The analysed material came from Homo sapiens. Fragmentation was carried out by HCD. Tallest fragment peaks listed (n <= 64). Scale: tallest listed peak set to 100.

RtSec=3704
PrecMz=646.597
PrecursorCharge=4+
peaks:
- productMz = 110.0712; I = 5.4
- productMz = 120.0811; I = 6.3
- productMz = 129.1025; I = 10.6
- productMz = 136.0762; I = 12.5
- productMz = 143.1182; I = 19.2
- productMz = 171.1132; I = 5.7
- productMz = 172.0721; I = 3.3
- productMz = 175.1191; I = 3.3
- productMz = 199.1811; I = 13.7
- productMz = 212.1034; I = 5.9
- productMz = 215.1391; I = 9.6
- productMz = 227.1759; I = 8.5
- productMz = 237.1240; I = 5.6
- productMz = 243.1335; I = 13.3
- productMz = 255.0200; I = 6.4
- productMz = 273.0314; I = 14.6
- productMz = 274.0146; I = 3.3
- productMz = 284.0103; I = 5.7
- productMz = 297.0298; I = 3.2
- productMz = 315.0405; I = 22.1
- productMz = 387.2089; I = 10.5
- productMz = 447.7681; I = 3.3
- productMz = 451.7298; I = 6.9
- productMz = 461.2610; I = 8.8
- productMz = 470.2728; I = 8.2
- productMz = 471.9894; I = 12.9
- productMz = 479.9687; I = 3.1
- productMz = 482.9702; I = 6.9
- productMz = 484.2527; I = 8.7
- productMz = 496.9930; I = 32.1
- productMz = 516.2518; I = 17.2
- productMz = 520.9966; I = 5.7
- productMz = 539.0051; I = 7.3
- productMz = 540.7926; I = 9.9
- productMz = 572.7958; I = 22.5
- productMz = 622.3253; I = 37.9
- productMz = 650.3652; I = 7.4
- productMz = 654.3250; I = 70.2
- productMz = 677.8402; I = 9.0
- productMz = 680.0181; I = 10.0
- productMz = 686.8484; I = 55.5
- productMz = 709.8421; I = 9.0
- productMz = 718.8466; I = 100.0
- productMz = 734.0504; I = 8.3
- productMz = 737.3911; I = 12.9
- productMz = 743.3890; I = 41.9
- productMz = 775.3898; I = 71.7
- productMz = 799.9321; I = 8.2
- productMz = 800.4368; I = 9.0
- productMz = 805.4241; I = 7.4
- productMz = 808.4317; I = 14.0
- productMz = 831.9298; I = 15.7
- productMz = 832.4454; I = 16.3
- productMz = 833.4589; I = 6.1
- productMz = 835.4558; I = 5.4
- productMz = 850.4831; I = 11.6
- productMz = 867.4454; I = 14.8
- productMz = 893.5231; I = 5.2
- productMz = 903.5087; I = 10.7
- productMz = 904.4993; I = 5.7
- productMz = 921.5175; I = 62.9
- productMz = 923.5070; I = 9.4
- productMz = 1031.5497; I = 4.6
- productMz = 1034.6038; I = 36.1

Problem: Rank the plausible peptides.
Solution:
#1 GITIHQSLAIIEYLEEM(+15.99)RPTPR - 99%

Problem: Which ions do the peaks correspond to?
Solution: 175.1191 = y1 | 470.2728 = y4 | 387.2089 = y6(2+) | 451.7298 = y7(2+) | 516.2518 = y8(2+) | 572.7958 = y9(2+) | 654.3250 = y10(2+) | 718.8466 = y11(2+) | 775.3898 = y12(2+) | 831.9298 = y13(2+) | 867.4454 = y14(2+) | 171.1132 = b2 | 650.3652 = b6 | 737.3911 = b7 | 850.4831 = b8 | 921.5175 = b9 | 461.2610 = b9(2+) | 1034.6038 = b10 | 484.2527 = y8-CH4SO(2+) | 540.7926 = y9-CH4SO(2+) | 622.3253 = y10-CH4SO(2+) | 686.8484 = y11-CH4SO(2+) | 709.8421 = y11-H2O(2+) | 743.3890 = y12-CH4SO(2+) | 799.9321 = y13-CH4SO(2+) | 835.4558 = y14-CH4SO(2+) | 833.4589 = b8-NH3 | 903.5087 = b9-H2O | 904.4993 = b9-NH3 | 143.1182 = a2 | 893.5231 = a9 | 199.1811 = int. II-CO | 215.1391 = int. IT | 227.1759 = int. II | 243.1335 = int. IE | 110.0712 = immonium H | 136.0762 = immonium Y | 800.4368 = y13-CH4SO(2+) 13C

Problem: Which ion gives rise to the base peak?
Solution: The signal at m/z 718.8466 corresponds to y11(2+), namely the last 11 residues (EYLEEMRPTPR), charge 2+.

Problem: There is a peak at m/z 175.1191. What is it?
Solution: m/z 175.1191 = y1; the last residue (R), charge 1+.

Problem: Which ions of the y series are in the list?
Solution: y1, y4, y6, y7, y8, y9, y10, y11, y12, y13 and y14.

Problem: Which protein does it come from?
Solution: Maleylacetoacetate isomerase (GSTZ1, O43708), residues 66 to 87.